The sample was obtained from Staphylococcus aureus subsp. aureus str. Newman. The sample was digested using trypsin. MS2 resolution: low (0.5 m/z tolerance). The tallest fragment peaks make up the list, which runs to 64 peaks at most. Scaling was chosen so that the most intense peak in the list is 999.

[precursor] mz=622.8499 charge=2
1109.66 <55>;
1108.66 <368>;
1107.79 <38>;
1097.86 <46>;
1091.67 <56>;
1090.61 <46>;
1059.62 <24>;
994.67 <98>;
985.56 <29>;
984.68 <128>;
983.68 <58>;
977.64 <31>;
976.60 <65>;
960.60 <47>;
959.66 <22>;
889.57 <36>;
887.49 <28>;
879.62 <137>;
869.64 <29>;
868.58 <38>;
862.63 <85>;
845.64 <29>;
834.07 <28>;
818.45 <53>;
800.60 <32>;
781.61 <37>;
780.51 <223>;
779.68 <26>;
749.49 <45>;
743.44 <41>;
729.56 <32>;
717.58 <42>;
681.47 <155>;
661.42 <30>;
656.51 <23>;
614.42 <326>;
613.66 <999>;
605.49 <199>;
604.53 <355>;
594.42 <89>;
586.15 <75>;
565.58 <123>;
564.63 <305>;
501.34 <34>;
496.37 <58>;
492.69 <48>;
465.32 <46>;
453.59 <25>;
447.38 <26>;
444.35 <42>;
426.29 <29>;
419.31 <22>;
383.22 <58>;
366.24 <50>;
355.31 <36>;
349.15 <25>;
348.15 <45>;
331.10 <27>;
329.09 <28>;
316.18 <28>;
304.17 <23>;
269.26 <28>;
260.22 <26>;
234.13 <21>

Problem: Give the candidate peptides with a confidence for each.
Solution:
#1 K(+8)NDVVNALNNK(+8): 99%

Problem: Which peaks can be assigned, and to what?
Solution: b2-NH3 at 234.13 | y2 at 269.26 | b3-H2O at 348.15 | y3 at 383.22 | b4-H2O at 447.38 | b4 at 465.32 | y4 at 496.37 | parent-H2O 2+ at 613.66 | b6-NH3 at 661.42 | y6 at 681.47 | b7 at 749.49 | y7 at 780.51 | y7 isotope at 781.61 | b8 at 862.63 | y8 at 879.62 | b9-NH3 at 959.66 | y9 at 994.67 | y10-NH3 at 1091.67 | y10 at 1108.66 | y10 isotope at 1109.66

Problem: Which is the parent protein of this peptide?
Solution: Pyridine nucleotide-disulfide oxidoreductase (NWMN_0557, A0A0H3KB76), residues 71 to 81.

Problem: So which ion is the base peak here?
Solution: That's parent-H2O 2+ at m/z 613.66, in other words the whole peptide after loss of water.

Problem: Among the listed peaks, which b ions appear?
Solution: b4, b7 and b8.

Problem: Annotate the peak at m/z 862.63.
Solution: The peak at m/z 862.63 comes from b8, that is, the first 8 residues (KNDVVNAL), charge 1+.